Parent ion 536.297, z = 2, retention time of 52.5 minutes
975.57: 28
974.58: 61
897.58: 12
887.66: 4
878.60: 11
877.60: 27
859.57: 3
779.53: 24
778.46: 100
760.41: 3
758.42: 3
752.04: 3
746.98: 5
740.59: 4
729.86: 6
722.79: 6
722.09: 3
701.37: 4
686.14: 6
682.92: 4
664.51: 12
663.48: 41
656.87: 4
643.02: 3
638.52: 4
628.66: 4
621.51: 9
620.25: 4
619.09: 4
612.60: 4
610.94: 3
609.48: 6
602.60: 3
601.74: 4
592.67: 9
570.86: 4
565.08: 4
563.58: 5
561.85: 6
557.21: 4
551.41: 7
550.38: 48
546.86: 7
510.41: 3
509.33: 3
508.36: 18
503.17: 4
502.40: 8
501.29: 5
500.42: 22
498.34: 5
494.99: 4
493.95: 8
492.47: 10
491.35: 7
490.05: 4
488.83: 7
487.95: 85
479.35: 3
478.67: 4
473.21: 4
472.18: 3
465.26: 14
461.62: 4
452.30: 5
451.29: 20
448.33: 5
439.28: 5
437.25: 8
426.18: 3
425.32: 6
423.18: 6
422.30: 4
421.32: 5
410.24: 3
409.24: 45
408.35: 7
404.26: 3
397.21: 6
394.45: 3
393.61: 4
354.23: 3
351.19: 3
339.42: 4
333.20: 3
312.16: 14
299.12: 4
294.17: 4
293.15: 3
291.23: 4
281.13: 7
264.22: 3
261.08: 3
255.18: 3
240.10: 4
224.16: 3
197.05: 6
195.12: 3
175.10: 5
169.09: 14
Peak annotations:
175.10  y1 +R
451.29  y3 +FE
550.38  y4 +V
663.48  y5 +I
778.46  y6 +D
877.60  y7 +V
974.58  y8 +P
487.95  y8++
195.12  b2 +PP
294.17  b3 +V
409.24  b4 +D
621.51  b6 +IV
897.58  b8 +FE
859.57  y7-H2O
410.24  b4 M+1
452.30  y3 M+1
551.41  y4 M+1
664.51  y5 M+1
779.53  y6 M+1
878.60  y7 M+1
975.57  y8 M+1
Top hit: PPVDIVFER
Reliability: 99%
Alternatives: n/a
PTMs: none; Share of listed intensity explained: 57%; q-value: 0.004; Organism: Homo sapiens; Stretches of unproven order: F7-E8

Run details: This one is from Homo sapiens. Recorded for this sample: extract: chromatin immunoprecipitation, on-bead tryptic digest. Cleavage enzyme: trypsin. Note that the data were acquired on LTQ Orbitrap Velos with CID fragmentation. Fragment m/z values are accurate only to about 0.5.